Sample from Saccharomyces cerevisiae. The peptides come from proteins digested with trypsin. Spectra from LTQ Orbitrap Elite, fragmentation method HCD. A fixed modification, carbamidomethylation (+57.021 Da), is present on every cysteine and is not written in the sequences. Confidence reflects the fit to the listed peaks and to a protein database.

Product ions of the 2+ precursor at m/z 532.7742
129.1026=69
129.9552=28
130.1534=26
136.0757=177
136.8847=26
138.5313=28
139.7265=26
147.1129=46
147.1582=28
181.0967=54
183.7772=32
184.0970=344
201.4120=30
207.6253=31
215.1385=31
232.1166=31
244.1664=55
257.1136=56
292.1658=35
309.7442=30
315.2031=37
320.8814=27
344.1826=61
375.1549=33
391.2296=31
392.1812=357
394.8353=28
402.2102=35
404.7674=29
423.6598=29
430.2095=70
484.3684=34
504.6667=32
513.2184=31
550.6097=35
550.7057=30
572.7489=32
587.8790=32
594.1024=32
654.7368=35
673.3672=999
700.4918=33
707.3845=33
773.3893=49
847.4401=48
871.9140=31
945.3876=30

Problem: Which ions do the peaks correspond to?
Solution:
* 147.11 = y1 +K
* 244.17 = y2 +P
* 315.20 = y3 +A
* 673.37 = y6 +PFN
* 392.18 = b2 +YK(+100.02)
* 129.10 = y1-H2O
* 375.15 = b2-NH3
* 430.21 = int(PFNA)
* 136.08 = immonium Y

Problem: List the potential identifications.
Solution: YK(+100.02)PFNAPK
Probability correct: 0.90
Next best: none

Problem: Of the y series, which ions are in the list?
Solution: y1, y2, y3 and y6.

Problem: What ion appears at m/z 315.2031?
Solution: Ion: y3. m/z: 315.2031. Corresponds to the last 3 residues (APK), charge 1+.

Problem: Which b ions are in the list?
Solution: b2.

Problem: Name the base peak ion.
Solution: Peak m/z 673.3672 -> y6: the last 6 residues (PFNAPK), charge 1+.